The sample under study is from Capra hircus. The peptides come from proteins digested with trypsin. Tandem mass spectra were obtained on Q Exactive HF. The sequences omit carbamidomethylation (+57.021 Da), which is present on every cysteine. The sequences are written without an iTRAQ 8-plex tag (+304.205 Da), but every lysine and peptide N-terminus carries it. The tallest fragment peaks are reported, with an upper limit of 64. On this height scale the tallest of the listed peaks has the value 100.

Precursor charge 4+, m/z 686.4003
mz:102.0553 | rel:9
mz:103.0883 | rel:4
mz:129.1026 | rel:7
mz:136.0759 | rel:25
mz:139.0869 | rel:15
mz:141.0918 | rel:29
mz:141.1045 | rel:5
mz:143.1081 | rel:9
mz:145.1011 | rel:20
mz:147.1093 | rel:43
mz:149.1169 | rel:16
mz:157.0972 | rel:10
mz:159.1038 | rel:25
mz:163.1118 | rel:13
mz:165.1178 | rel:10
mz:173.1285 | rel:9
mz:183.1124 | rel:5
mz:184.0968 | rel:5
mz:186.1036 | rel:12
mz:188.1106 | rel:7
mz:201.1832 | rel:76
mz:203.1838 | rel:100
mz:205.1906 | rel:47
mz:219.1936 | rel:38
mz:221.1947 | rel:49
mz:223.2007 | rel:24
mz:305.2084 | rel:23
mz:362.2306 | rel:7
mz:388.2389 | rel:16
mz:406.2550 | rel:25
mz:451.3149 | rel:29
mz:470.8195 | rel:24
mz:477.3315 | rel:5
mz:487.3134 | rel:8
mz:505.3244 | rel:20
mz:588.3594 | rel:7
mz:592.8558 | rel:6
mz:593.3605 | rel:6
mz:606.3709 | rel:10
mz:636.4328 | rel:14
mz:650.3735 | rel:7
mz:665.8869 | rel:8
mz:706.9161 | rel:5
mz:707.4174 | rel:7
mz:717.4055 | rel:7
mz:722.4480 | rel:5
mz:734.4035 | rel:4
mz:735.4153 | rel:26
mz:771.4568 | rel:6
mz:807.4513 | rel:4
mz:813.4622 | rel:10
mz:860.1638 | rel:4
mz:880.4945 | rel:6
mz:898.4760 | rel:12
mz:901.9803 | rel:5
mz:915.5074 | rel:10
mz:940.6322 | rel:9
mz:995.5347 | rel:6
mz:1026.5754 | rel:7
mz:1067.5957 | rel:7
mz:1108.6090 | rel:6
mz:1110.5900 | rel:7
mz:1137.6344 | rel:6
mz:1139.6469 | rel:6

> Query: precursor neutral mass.
It is 2741.572 Da, since (m/z − 1.00728) × 4 gives that value.

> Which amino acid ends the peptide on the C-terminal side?
It is lysine (K).

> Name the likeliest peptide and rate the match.
TVTEYKIDEDGKK
Estimated confidence: very high

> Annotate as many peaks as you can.
- y1, 451.3149
- b4, 735.4153
- b1, 406.2550
- imm(Y), 136.0759
- y3^2, 470.8195
- tag ion, 305.2084
- b2, 505.3244
- b5, 898.4760
- b3, 606.3709
- imm(E), 102.0553
- y3, 940.6322
- b2-H2O, 487.3134
- b6^2, 665.8869
- b4-H2O, 717.4055
- y6^2, 650.3735
- a4, 707.4174
- b3-H2O, 588.3594
- y5^2 M+1, 593.3605
- y5^2, 592.8558
- b12-H2O^2, 1137.6344
- b10^2, 901.9803
- a2, 477.3315
- y7^2, 706.9161

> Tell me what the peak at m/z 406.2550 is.
Peak at m/z 406.2550, assigned b1: the first residue (T), charge 1+.